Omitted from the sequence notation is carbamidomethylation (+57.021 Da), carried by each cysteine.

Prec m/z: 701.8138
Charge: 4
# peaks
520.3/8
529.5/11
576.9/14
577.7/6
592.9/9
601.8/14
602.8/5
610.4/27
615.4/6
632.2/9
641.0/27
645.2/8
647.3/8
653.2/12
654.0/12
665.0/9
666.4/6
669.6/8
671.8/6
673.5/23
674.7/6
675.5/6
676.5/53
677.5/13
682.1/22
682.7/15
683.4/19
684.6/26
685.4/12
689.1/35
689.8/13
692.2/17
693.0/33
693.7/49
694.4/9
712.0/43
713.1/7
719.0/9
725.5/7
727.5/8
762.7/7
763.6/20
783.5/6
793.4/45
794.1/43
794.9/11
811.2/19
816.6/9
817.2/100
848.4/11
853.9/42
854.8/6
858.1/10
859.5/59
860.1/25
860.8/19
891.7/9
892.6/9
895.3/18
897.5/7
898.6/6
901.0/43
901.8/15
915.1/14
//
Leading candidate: NNQCDESKNEYAAQLQQTNQHQR
Assignment confidence: 99%
Chemical formula: C111H174N40O44S; Error: -2.4 ppm; Intensity explained: 25%; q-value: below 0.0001; Neutral mass: 2803.226 Da
Identified fragments:
* 783.5 = y6
* 520.3 = y8²⁺
* 676.5 = y11²⁺
* 712.0 = y12²⁺
* 793.4 = y13²⁺
* 858.1 = y14²⁺
* 915.1 = y15²⁺
* 859.5 = y21³⁺
* 632.2 = b5
* 848.4 = b7
* 727.5 = b12²⁺
* 610.4 = b10²⁺ or y15³⁺

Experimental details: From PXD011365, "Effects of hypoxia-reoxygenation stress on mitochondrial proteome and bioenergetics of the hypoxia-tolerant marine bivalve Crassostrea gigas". The biological source of the sample is Magallana gigas. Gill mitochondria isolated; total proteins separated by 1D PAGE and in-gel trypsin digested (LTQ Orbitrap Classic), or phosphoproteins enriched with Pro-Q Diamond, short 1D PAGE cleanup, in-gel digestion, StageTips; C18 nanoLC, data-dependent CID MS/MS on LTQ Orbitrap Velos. Conditions of this sample: material: gill mitochondria; extract: phosphoprotein-enriched mitochondrial proteins. Digest: trypsin. MS2 resolution: low (0.5 m/z tolerance).